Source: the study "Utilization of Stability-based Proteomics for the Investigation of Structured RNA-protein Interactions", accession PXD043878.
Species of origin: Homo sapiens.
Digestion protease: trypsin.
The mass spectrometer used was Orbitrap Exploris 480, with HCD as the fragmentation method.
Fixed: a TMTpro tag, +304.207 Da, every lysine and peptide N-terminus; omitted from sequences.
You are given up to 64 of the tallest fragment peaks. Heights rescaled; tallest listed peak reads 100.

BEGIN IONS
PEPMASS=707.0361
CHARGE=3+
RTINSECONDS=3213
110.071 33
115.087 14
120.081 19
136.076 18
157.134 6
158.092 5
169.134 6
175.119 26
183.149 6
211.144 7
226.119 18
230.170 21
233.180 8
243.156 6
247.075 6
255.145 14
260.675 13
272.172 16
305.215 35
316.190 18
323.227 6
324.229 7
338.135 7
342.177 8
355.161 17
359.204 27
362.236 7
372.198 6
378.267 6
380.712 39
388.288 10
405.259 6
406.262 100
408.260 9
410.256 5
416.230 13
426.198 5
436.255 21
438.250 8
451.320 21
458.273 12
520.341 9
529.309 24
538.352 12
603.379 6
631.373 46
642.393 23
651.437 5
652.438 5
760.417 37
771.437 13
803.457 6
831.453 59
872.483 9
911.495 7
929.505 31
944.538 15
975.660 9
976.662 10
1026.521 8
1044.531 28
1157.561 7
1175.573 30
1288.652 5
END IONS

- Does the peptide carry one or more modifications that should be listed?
  None.

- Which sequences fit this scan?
    TPQEAIMDGTEIAVSPR 99%

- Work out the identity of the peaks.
  158.092	y1-NH3
175.119	y1
226.119	int PQ
247.075	int MD
255.145	y2-NH3
272.172	y2
305.215	cleaved tag
342.177	y3-NH3
355.161	int PQE
359.204	y3
378.267	a1
406.262	b1
426.198	int PQEA
458.273	y4
529.309	y5
603.379	a3
631.373	b3
642.393	y6
760.417	b4
771.437	y7
803.457	a5
831.453	b5
872.483	y8
911.495	y9-H2O
929.505	y9
944.538	b6
1026.521	y10-H2O
1044.531	y10
1157.561	y11-H2O
1175.573	y11
1288.652	y12

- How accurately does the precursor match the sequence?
  Since the calculated m/z is 707.0390, the error works out to -4.1 ppm.

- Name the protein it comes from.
  E3 ubiquitin-protein ligase RING1 (RING1, Q06587), residues 24 to 40.

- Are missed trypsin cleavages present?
  None.

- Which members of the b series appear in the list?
  b1, b3, b4, b5 and b6.